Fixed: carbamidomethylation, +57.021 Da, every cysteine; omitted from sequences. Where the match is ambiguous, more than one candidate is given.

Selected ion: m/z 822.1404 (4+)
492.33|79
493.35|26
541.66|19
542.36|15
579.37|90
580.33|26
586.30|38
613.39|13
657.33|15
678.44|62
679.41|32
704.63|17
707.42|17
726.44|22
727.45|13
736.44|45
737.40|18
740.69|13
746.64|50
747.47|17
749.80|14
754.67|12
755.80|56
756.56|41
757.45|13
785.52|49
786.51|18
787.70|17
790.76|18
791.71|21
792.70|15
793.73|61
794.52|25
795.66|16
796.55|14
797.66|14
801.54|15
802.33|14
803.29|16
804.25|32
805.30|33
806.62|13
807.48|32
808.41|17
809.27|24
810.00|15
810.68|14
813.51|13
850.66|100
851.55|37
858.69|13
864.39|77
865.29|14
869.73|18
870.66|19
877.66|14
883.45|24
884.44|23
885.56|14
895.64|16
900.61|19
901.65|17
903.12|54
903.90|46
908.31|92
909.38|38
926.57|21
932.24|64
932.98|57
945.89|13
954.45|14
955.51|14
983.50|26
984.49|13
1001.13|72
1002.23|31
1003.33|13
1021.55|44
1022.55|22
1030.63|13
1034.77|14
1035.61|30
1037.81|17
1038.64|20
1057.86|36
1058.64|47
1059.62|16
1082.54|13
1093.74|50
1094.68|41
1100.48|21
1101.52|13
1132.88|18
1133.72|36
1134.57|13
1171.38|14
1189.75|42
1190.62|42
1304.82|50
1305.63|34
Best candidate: GDGEQVAGGETVANWDPHTM[+15.9949]PVITEVSGFIR
Confidence: 45%
Alternatives: GDGEQVAGGETVANWDPHTM[+15.9949]PVITEVAGYIR (10%); GDGEQVAGGETVANWDPH[+15.9949]TMPVITEVSGFIR (10%); GDGEQVAGGETVANWDP[+15.9949]HTMPVITEVSGFIR (5%); something unlisted (30%)
Neutral mass: 3284.532 Da
Peak labels, taking the likeliest candidate: 492.33 y4, 493.35 y4 iso1, 579.37 y5, 580.33 y5 iso1, 586.30 b6, 657.33 b7, 678.44 y6, 679.41 y6 iso1, 736.44 b15++, 793.73 b16++, 807.48 y7, 808.41 y7 iso1, 850.66 y15++, 908.31 y16++, 1001.13 y17++, 1021.55 y9, 1022.55 y9 iso1, 1082.54 b12-H2O, 1093.74 y19++, 1100.48 b12, 1101.52 b12 iso1, 1189.75 b23++, 1304.82 b25++

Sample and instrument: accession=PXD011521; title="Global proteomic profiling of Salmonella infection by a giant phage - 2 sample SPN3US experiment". The digesting enzyme was trypsin. Run on LTQ Orbitrap Velos. The fragment scans are low resolution (about ±0.5 m/z).